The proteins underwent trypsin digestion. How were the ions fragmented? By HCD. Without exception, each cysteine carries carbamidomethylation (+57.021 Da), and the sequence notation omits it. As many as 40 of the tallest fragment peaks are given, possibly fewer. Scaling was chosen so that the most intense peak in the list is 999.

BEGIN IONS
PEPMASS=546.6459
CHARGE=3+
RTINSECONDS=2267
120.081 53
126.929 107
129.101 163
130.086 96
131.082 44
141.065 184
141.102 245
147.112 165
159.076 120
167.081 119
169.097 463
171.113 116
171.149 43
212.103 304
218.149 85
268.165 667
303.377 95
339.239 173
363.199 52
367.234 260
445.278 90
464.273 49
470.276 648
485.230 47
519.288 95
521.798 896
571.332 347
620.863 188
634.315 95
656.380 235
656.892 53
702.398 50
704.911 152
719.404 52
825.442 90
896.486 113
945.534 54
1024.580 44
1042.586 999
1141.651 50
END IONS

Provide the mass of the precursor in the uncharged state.
The value is 1636.916 Da, the product of (m/z − 1.00728) and 3.

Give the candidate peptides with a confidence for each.
- ASAPAVVPSGDKIGVAAK (confidence 99%)

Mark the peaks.
129.101: y1-H2O, 130.086: y1-NH3, 131.082: a2, 141.065: b2-H2O, 141.102: int(AP-CO), 147.112: y1, 159.076: b2, 169.097: int(AP), 171.113: int(AV), 212.103: b3-H2O, 218.149: y2, 268.165: int(PAV), 367.234: int(PAVV), 445.278: y5, 470.276: y15 3+, 521.798: y11 2+, 571.332: y12 2+, 620.863: y13 2+, 656.380: y14 2+, 704.911: y15 2+, 945.534: y10, 1024.580: y11-H2O, 1042.586: y11, 1141.651: y12